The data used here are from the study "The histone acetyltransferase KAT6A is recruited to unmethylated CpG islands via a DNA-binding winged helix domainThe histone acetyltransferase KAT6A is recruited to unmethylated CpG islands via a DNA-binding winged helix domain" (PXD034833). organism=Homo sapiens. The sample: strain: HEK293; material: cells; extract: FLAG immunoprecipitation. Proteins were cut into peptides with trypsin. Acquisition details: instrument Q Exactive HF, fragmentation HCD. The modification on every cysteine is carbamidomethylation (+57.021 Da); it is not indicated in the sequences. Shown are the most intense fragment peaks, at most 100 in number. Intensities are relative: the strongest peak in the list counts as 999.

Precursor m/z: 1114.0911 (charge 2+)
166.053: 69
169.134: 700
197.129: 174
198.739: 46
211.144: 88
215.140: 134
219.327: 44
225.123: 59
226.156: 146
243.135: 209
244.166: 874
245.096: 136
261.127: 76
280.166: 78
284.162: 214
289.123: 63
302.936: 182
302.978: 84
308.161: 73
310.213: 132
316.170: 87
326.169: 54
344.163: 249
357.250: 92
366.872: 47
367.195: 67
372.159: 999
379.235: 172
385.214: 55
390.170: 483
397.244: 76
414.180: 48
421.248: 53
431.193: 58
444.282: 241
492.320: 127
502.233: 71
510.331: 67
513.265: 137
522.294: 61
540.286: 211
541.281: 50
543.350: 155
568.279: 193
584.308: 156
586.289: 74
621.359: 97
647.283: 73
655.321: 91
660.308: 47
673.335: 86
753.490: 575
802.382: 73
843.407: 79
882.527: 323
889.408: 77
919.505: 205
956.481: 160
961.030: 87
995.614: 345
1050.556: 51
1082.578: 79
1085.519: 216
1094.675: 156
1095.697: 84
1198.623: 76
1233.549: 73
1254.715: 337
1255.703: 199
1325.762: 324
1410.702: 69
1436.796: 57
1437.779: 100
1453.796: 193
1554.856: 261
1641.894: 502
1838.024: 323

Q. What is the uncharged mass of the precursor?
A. 2226.168 Da = 2 × (m/z − 1.00728).

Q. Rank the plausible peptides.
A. EIM[Oxidation]PVSTQACVIEPIVSIPK (almost certain)

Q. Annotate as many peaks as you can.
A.
| m/z | ion |
|---|---|
| 169.134 | int PV-CO |
| 197.129 | int PV |
| 211.144 | int PI |
| 215.140 | a2 |
| 225.123 | b2-H2O |
| 226.156 | y2-H2O |
| 243.135 | b2 |
| 244.166 | y2 |
| 245.096 | int M[Oxidation]P |
| 261.127 | int IM[Oxidation] |
| 284.162 | int PVS |
| 310.213 | int PIV |
| 326.169 | b3-CH4SO |
| 344.163 | int M[Oxidation]PV |
| 357.250 | y3 |
| 372.159 | b3-H2O |
| 390.170 | b3 |
| 397.244 | int PIVS |
| 431.193 | int M[Oxidation]PVS |
| 444.282 | y4 |
| 502.233 | int CVIE |
| 510.331 | int PIVSI |
| 513.265 | int PVSTQ |
| 522.294 | b5-CH4SO |
| 543.350 | y5 |
| 568.279 | b5-H2O |
| 584.308 | int PVSTQA |
| 586.289 | b5 |
| 655.321 | b6-H2O |
| 673.335 | b6 |
| 753.490 | y7 |
| 882.527 | y8 |
| 919.505 | y17++ |
| 995.614 | y9 |
| 1094.675 | y10 |
| 1254.715 | y11 |
| 1325.762 | y12 |
| 1410.702 | b13-CH4SO |
| 1436.796 | y13-NH3 |
| 1453.796 | y13 |
| 1554.856 | y14 |
| 1641.894 | y15 |
| 1838.024 | y17 |

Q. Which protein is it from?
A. Histone acetyltransferase KAT6A (KAT6A, Q92794), residues 1178 to 1197.